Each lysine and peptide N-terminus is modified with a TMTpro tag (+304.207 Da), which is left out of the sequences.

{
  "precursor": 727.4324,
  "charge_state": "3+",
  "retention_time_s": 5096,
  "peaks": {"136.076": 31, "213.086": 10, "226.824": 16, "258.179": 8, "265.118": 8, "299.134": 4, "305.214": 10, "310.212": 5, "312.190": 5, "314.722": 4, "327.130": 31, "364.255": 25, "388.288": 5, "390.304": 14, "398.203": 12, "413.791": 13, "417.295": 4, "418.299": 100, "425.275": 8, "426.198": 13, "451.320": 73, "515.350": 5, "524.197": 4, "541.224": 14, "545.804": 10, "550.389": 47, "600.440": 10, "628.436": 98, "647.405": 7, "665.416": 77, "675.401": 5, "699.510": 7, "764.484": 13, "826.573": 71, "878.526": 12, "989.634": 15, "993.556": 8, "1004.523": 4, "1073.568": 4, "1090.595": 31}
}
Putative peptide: LPIVVYTPDNVDVK (0.99)
Elemental formula: C89[13C]14H168N18[15N]4O28
Calculated monoisotopic mass: 2179.2750 Da
Mass error: +0.2 ppm
Intensity explained: 81%
Bond coverage: 12 of 13
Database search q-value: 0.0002
Precursor neutral mass: 2179.275 Da
Annotated peaks: 136.076 is Y immonium, 213.086 is int PD, 265.118 is int YT, 305.214 is tag ion, 310.212 is int PIV, 327.130 is int PDN, 390.304 is a1, 418.299 is b1, 426.198 is int PDNV, 451.320 is y1, 515.350 is b2, 541.224 is int PDNVD, 545.804 is y7^2+, 550.389 is y2, 600.440 is a3, 628.436 is b3, 647.405 is y3-H2O, 665.416 is y3, 764.484 is y4, 826.573 is b5, 878.526 is y5, 989.634 is b6, 993.556 is y6

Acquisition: Digest: trypsin. These spectra were measured on Orbitrap Fusion Lumos.